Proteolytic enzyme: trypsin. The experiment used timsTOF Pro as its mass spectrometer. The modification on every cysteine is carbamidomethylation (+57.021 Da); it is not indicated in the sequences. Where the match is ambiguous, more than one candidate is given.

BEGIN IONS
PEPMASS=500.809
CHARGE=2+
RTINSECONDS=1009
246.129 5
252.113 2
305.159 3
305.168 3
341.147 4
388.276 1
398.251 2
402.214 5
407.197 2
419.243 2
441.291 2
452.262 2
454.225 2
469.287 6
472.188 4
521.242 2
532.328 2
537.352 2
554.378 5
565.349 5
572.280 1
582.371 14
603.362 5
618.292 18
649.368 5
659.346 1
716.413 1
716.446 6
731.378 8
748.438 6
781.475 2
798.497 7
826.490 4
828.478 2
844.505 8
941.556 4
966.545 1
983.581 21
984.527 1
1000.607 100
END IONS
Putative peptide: RQIALPFR - 99%
Modified residues: none
Calculated mass: 999.5978 Da
Bonds covered: 6 of 7
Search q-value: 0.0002
Neutral mass: 999.603 Da
Order not fixed by the main ion series: P6-F7
Annotation: 305.159 is y2-NH3+, 398.251 is b3+, 402.214 is y3-NH3+, 419.243 is y3+, 441.291 is a4+, 452.262 is b4-NH3+, 469.287 is b4+, 532.328 is y4+, 554.378 is a5+, 565.349 is b5-NH3+, 582.371 is b5+, 603.362 is y5+, 716.446 is y6+, 798.497 is a7+, 826.490 is b7+, 844.505 is y7+, 1000.607 is precursor+